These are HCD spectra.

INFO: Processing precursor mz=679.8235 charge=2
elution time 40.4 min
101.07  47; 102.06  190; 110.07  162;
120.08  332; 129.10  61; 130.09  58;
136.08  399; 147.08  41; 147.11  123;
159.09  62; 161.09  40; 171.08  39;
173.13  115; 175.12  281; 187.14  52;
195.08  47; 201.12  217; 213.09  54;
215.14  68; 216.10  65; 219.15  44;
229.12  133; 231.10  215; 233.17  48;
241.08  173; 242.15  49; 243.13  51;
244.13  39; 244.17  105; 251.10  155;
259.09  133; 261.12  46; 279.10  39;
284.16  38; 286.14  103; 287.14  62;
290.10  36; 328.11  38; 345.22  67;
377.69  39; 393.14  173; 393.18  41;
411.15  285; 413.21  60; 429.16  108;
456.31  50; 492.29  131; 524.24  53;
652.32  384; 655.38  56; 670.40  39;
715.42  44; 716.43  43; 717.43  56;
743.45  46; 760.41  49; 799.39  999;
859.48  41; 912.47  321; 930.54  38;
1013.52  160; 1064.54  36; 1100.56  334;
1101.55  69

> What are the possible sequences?
#1 EESTLFC[Carbamidomethyl]FAVR: 0.99

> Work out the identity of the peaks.
175.12 = y1; 345.22 = y3; 492.29 = y4; 652.32 = y5; 799.39 = y6; 912.47 = y7; 1013.52 = y8; 1100.56 = y9; 259.09 = b2; 241.08 = b2-H2O; 328.11 = b3-H2O; 429.16 = b4-H2O; 102.06 = a1; 231.10 = a2; 187.14 = internal-TL-CO; 215.14 = internal-TL; 120.08 = imm F

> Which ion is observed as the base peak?
The identity of the m/z 799.39 peak is y6: the last 6 residues (FCFAVR), charge 1+.

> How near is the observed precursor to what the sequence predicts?
Calculation gives m/z 679.8241, hence an error of -0.9 ppm.

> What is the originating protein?
Clathrin heavy chain 1 (CLTC, Q00610), residues 211 to 221.